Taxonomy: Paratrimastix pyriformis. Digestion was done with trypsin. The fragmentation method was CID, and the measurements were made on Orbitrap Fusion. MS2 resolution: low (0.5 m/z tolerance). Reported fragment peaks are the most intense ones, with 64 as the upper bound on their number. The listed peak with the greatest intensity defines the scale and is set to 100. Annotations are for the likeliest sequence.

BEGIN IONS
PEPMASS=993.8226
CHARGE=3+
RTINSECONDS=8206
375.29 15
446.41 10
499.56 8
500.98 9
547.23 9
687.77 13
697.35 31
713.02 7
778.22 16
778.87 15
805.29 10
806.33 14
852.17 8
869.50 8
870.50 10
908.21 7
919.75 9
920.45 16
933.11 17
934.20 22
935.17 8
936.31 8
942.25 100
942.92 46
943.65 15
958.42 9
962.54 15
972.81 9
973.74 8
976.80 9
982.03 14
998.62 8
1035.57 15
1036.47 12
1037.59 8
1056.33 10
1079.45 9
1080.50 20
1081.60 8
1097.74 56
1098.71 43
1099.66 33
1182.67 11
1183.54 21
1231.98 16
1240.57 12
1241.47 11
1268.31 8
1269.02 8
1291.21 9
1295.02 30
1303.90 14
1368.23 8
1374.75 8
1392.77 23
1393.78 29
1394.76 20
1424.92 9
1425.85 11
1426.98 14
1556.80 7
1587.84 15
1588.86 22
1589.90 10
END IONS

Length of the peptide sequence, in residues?
The peptide has 27 residues.

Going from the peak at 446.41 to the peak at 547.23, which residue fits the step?
A residue mass of 101.05, that of threonine (T), matches the observed gap of 100.82.

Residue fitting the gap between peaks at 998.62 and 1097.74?
It works out to 99.12, which fits valine (V) (residue mass 99.07).

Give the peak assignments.
375.29 is y3 +EAR, 446.41 is y4 +A, 547.23 is y5 +T, 1035.57 is y9, 1182.67 is y10 +F, 1392.77 is y12 +PI, 778.87 is y13++ +Y, 942.25 is y16++ +PTE, 1056.33 is y18++ +EV, 1240.57 is y22++, 869.50 is b9, 998.62 is b10 +E, 1097.74 is b11 +V, 1424.92 is b14 +PTE, 713.02 is b14++, 1587.84 is b15 +Y, 1374.75 is y12-H2O, 933.11 is y16-H2O++, 1036.47 is y9 M+1, 1098.71 is b11 M+1

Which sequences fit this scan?
- TQGLTPTGIEVPTEYPIFTEEETAEAR, very strong, 99%

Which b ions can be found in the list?
b9, b10, b11, b14 and b15.